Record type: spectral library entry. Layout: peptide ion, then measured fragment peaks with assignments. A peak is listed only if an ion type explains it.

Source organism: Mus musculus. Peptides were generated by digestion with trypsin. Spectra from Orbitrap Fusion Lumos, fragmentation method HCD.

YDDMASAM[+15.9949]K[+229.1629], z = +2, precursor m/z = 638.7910
617.382 <1.00> (y4-CH4SO+)
394.125 <0.87> (b3+)
688.419 <0.60> (y5-CH4SO+)
136.076 <0.59> (immonium Y)
530.350 <0.40> (y3-CH4SO+)
681.380 <0.37> (y4+)
459.313 <0.36> (y2-CH4SO+)
376.276 <0.36> (y1+)
279.098 <0.24> (b2+)
752.417 <0.22> (y5+)
594.348 <0.20> (y3+)
230.170 <0.19> (whole tag)
523.311 <0.18> (y2+)
251.103 <0.13> (a2+)
219.080 <0.12> (int(AM[+15.9949]))
819.460 <0.12> (y6-CH4SO+)
934.486 <0.11> (y7-CH4SO+)
362.102 <0.09> (int(DDM))
247.075 <0.09> (int(DM))
1049.514 <0.05> (y8-CH4SO+)
433.139 <0.04> (int(DDMA))
376.114 <0.04> (b3-H2O+)
231.061 <0.04> (int(DD))
318.112 <0.04> (int(DMA))
159.076 <0.03> (int(AS))
Probability correct: 99%